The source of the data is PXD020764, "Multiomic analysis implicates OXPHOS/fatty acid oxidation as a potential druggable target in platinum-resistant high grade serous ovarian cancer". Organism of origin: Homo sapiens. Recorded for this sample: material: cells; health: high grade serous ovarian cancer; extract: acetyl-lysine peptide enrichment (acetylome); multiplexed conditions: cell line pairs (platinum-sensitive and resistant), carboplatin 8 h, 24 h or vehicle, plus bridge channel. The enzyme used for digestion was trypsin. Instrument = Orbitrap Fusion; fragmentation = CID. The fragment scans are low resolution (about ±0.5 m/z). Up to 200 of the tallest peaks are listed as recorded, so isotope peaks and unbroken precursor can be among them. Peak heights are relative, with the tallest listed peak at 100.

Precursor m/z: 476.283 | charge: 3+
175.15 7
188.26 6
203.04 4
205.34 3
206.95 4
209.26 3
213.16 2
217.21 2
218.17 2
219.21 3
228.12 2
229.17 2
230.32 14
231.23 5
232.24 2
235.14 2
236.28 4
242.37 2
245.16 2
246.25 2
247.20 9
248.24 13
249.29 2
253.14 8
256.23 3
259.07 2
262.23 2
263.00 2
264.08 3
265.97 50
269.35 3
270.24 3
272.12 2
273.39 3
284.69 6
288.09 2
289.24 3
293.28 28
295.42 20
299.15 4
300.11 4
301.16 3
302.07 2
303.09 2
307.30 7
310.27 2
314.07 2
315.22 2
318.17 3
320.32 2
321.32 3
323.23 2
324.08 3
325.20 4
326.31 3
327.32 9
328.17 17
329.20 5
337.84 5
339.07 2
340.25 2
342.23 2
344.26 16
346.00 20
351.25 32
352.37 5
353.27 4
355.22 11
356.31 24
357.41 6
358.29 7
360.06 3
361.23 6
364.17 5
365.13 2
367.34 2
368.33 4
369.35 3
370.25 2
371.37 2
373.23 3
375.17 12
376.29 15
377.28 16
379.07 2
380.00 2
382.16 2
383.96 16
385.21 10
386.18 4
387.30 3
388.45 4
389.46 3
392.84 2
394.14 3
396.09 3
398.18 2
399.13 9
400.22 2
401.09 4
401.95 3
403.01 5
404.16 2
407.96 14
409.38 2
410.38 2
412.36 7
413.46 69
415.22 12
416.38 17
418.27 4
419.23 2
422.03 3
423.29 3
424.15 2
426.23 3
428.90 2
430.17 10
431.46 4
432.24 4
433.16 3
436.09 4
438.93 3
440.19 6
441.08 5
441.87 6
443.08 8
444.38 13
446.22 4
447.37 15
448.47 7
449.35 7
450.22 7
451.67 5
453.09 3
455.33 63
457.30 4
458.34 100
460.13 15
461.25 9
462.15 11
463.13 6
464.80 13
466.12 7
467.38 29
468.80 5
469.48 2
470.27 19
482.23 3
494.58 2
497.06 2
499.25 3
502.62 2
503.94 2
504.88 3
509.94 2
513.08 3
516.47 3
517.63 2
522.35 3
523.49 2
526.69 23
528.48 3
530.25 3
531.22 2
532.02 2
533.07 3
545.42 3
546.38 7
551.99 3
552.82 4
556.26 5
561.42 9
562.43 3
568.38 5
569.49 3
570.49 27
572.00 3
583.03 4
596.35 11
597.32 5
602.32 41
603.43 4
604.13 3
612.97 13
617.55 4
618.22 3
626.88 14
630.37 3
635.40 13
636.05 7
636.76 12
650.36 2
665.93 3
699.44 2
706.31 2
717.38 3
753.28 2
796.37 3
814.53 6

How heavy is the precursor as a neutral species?
Subtract 1.00728 from the m/z and multiply the result by 3: 1425.827 Da.

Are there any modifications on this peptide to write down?
Yes. The peptide carries the following: a TMT 6/10/11-plex tag on the N-terminus and acetylation on K7.

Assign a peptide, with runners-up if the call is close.
(+229.16)-RLNPDGK(+42.01)SIR 0.98

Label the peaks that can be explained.
b5++ 413.46; y5 602.32; b8++ 570.49; b7++ 526.69; b9++ 626.88; y7++ 407.96; y8++ 464.80; y3 375.17; b3-NH3 596.35; b8-H2O++ 561.42; y1 175.15; b3-NH3 M+1 597.32; y5 M+1 603.43

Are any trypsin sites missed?
1, C-terminal to R1.

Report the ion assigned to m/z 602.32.
At m/z 602.32 the ion is y5, which denotes the last 5 residues (GKSIR), charge 1+.

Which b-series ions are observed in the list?
b5, b7, b8 and b9.

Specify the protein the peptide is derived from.
DnaJ homolog subfamily B member 1 (DNAJB1, P25685), residues 189 to 198.